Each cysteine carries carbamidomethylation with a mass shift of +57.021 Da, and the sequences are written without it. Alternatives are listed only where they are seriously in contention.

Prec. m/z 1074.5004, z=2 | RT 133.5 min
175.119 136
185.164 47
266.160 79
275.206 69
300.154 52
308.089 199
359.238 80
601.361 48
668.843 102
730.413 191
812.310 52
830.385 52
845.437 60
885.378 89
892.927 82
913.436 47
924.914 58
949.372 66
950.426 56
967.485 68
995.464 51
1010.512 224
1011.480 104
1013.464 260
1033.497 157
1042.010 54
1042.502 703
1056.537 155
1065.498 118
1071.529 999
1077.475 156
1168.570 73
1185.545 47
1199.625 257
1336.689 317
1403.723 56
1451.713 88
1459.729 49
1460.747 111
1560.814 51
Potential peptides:
* ALDM[Oxidation]SYDHKPEDELELAR - very strong, 99%
Modified residues: oxidation on M4
Molecular formula: C91H142N24O34S
Monoisotopic mass: 2146.9841 Da
Precursor error: +1.0 ppm
Matched intensity: 71%
Backbone bonds with an ion: 10 of 17
Measured neutral mass: 2146.986 Da
Order taken from the database: A1-D3, M4-Y6, P10-E11, L14-E15, L16-A17
Matched peaks:
ion	m/z
y1	175.12
int HK	266.16
b3	300.15
y3	359.24
y5	601.36
y11++	668.84
y6	730.41
b7	812.31
y7	845.44
b8-CH4SO	885.38
y15-CH4SO++	892.93
y15++	924.91
b8	949.37
b9-CH4SO	1013.46
parent-CH4SO++	1042.50
parent-H2O++	1065.50
y9	1071.53
b9	1077.48
y10	1199.63
y11	1336.69
y12	1451.71

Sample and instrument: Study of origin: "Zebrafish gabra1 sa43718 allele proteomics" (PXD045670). The sample comes from Danio rerio. Recorded for this sample: material: whole brain homogenate. The digestion used trypsin. The mass spectrometer was Q Exactive.